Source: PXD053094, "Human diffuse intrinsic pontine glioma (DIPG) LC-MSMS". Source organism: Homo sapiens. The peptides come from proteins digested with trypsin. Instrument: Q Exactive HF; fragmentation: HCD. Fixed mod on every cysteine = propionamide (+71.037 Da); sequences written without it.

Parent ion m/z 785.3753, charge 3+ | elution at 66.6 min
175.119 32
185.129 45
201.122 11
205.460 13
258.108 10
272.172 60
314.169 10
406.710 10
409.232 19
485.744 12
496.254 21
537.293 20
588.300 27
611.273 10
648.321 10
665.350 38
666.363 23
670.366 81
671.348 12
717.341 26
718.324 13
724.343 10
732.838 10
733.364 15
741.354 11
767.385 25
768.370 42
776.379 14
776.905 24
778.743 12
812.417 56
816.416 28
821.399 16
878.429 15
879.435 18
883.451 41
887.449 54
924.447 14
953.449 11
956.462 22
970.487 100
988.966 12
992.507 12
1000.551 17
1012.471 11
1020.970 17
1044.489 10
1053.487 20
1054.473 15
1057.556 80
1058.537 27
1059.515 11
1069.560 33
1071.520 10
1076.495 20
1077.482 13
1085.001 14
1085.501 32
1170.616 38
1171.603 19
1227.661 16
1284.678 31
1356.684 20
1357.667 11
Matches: {"AIEEGVN(+0.98)HM(+15.99)WTVSAFQQHPR": 0.80}
Neutral mass: 2353.104 Da
Fragment matches: 175.119 is y1; 185.129 is b2; 201.122 is internal TV; 272.172 is y2; 314.169 is b3; 406.710 is y6 2+; 409.232 is y3; 485.744 is y8 2+; 537.293 is y4; 648.321 is y5-NH3; 665.350 is y5; 812.417 is y6; 883.451 is y7; 924.447 is y16-CH4SO 2+; 953.449 is y8-NH3; 956.462 is y16 2+; 970.487 is y8; 1012.471 is y17-NH3 2+; 1020.970 is y17 2+; 1069.560 is y9; 1076.495 is y18-H2O 2+; 1085.501 is y18 2+; 1170.616 is y10; 1356.684 is y11